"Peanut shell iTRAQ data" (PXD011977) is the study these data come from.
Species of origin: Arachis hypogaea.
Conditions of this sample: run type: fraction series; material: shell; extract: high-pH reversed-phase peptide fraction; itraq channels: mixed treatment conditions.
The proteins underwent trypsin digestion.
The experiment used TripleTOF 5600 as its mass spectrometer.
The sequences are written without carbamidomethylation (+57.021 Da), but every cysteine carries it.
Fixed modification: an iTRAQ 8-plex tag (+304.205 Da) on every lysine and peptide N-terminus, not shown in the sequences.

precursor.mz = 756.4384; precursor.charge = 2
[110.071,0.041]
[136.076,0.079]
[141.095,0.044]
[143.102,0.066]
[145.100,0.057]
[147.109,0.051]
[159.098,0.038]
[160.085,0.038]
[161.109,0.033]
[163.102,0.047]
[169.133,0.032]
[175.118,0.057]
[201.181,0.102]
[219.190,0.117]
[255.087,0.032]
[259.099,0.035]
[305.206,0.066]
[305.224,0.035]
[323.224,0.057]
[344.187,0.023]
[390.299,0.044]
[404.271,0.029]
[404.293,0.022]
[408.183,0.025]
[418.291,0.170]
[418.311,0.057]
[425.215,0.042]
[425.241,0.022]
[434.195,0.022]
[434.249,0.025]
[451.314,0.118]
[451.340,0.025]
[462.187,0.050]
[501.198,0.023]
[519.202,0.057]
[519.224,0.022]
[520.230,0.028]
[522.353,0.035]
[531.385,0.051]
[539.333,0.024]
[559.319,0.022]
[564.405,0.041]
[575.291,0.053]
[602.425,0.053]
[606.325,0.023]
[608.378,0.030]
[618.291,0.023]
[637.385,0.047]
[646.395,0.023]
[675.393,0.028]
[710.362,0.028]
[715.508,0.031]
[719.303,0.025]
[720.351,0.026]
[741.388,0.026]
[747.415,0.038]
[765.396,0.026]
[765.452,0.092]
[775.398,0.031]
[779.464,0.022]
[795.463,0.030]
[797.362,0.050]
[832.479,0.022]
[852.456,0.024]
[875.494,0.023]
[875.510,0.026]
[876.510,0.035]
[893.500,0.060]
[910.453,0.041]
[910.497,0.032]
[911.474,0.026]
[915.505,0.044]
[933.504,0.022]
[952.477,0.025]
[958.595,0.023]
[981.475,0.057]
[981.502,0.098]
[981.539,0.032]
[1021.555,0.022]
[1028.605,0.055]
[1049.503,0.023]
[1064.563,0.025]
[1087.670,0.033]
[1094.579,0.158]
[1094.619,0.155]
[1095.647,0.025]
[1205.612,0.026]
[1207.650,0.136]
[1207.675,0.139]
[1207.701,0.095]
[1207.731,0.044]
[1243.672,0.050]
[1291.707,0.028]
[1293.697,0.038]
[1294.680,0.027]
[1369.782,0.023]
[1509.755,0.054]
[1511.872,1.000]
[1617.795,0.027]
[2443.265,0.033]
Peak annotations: 175.118: y(1)+; 425.215: y(3)+; 910.453: y(8)+; 981.502: y(9)+; 1094.579: y(10)+; 418.291: b(1)+; 531.385: b(2)+; 602.425: b(3)+; 715.508: b(4)+; 1087.670: b(8)+; 408.183: y(3)-NH3+; 390.299: a(1)+; 1511.872: precursor+; 136.076: imm Y
Rank 1: ILALSGVEYSR [98%]
PTMs: only the fixed ones; Chemical formula: C61[13C]7H114N17[15N]O20; Calculated mass: 1510.8662 Da; Mass error: -2.6 ppm; Backbone bonds with an ion: 6 of 10; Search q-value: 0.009; Protein match: Chalcone-flavonone isomerase family protein (Ahy_B09g099541, A0A444XU76); Protein positions: 100-110